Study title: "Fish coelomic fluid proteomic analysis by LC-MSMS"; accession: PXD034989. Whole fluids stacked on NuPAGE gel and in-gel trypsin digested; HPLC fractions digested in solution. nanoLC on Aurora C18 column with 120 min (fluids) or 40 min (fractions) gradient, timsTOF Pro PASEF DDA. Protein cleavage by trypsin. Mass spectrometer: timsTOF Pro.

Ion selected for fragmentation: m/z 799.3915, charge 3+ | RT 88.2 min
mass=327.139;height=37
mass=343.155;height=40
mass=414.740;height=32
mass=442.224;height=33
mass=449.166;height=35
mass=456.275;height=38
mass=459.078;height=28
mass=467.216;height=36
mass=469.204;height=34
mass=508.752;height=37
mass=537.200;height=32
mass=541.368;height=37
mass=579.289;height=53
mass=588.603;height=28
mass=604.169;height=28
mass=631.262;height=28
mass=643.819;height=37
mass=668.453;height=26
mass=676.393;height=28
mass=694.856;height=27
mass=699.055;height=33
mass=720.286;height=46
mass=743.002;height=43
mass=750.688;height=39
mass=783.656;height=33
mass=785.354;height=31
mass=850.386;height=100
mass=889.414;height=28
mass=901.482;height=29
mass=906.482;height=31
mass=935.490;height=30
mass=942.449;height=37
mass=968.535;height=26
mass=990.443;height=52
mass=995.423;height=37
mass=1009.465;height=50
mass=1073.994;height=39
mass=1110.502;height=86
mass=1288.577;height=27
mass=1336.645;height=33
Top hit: LTQLINDMSASITSATQDMVEK (tentative, 60%)
Observed mass: 2395.153 Da
Labelled peaks: b4 at 456.275; y7 at 850.386; y9-H2O at 990.443